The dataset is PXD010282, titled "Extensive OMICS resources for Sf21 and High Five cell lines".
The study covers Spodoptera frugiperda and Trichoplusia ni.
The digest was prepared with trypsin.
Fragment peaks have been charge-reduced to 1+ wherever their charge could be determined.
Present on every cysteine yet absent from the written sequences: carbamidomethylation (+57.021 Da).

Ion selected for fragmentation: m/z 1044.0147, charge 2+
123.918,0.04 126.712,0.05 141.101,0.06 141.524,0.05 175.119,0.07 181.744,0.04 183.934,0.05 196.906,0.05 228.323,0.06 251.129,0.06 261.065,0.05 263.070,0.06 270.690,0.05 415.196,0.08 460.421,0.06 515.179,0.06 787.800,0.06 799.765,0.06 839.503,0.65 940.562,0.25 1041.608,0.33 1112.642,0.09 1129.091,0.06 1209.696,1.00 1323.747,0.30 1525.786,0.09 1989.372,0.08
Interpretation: IWDM[Oxidation]SDNPATTPNQLVLR [99%]
PTMs: oxidation on M4
Elemental formula: C90H143N25O30S
Precursor mass error: -0.2 ppm
Matched intensity: 75%
Order not fixed by the main ion series: I1-D3, S5-D6, P12-L17
Fragment annotation:
175.119  y1
263.070  int(DM[Oxidation])
415.196  b3
839.503  y7
940.562  y8
1041.608  y9
1112.642  y10
1209.696  y11
1323.747  y12
1525.786  y14